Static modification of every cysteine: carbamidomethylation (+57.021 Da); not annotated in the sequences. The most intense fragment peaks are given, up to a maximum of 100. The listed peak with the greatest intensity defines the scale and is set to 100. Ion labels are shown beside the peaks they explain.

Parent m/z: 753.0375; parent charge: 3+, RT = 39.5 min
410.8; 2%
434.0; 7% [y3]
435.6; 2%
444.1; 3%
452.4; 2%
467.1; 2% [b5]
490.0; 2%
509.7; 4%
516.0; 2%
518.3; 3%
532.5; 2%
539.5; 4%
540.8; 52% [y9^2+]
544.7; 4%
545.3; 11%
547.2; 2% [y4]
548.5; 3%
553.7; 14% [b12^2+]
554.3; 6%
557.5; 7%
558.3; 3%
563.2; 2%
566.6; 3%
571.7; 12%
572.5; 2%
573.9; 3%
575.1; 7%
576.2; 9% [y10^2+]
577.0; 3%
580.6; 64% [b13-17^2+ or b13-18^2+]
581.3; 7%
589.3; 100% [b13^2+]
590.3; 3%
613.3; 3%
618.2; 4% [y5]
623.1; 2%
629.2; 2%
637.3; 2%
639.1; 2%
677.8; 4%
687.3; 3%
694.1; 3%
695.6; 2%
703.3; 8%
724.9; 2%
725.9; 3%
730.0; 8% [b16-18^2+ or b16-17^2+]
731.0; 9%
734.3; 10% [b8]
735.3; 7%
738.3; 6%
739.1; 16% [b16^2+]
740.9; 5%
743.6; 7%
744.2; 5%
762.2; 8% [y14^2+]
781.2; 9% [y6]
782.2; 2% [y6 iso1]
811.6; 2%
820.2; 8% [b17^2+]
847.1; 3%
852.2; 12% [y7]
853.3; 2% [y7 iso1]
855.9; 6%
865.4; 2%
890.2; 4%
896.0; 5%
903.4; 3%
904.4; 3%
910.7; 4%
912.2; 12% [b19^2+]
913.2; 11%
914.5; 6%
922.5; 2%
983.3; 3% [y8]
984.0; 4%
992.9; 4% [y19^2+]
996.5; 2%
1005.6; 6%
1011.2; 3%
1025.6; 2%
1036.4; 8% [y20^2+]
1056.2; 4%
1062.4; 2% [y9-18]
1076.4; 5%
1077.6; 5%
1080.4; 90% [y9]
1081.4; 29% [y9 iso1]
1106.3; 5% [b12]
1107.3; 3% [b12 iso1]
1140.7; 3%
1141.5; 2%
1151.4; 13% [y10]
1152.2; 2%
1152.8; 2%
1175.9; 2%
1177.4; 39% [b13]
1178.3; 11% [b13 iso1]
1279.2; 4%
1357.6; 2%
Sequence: ANSGHPGLPM(+15.99)GAAPMAYALWTK
Certainty: 99%
Monoisotopic mass: 2256.0820 Da | Bonds covered: 12 of 21 | Measured neutral mass: 2256.091 Da

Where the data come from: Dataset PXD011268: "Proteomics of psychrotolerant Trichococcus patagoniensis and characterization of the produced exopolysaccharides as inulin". The sample analysed here came from Trichococcus patagoniensis. Sample conditions: strain: DSM 18806T; material: cells; treatment: growth at 30 °C; extract: French press lysate, in-gel tryptic digest; fraction: gel slice a. The protease used was trypsin. Spectra from LTQ Orbitrap, fragmentation method CID. MS2 resolution: low (0.5 m/z tolerance).